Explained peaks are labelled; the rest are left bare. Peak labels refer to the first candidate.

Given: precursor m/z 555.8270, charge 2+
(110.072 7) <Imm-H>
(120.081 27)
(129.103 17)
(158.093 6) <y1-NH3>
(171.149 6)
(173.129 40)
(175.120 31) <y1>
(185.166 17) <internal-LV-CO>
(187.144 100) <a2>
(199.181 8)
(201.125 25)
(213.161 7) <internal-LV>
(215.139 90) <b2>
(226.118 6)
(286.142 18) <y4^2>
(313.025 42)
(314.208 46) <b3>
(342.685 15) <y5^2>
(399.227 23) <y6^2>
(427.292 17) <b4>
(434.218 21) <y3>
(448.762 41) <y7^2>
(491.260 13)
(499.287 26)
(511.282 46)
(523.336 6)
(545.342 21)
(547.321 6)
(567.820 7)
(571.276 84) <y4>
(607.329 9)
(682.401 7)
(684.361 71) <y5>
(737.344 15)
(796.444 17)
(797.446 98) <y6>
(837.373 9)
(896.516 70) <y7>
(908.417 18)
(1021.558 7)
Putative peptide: TLVLLHQMR
Probability: 0.99
Precursor error: +1.4 ppm | Protein: Interferon omega-1 (IFNW1, P05000) | Residues: 37-45 | Precursor neutral mass: 1109.639 Da | Order not fixed by the main ion series: T1-L2, Q7-M8

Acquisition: Taxon: Homo sapiens. Fragmented by HCD.